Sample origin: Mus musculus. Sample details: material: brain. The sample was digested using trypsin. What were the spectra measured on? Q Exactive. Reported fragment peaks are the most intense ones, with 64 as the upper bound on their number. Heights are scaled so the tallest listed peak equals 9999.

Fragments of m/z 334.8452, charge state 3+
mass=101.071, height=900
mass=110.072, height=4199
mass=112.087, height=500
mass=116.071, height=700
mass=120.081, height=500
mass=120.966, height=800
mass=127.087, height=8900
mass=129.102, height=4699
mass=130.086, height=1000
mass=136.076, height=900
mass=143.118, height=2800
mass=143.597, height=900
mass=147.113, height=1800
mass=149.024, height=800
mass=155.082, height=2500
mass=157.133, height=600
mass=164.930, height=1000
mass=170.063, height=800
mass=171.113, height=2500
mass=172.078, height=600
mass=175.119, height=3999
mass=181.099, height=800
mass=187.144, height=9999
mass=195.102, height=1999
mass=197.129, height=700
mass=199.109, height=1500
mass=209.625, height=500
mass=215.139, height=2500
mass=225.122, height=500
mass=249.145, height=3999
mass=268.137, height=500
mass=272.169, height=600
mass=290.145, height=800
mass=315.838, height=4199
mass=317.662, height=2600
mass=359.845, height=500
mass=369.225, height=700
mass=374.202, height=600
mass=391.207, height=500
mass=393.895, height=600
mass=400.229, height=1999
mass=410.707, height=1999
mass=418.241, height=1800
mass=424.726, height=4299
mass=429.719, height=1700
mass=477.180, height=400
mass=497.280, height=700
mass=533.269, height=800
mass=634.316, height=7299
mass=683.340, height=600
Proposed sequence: GPTITDKDR
Reliability: confident, 99%
Formula: C41H71N13O16; Explained intensity: 42%; Bond coverage: 8 of 8; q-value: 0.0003; Protein match: Potassium voltage-gated channel subfamily KQT member 2 (Kcnq2, Q9Z351); Residues: 605-613; Organism: Mus musculus; Neutral mass: 1001.514 Da
Peaks accounted for: {"112.087": "R-NH3 immonium", "127.087": "a2", "155.082": "b2", "175.119": "y1", "209.625": "y3²⁺", "290.145": "y2", "315.838": "y8³⁺", "317.662": "y5²⁺", "374.202": "y6²⁺", "400.229": "y3-H2O", "418.241": "y3", "424.726": "y7²⁺", "533.269": "y4", "634.316": "y5"}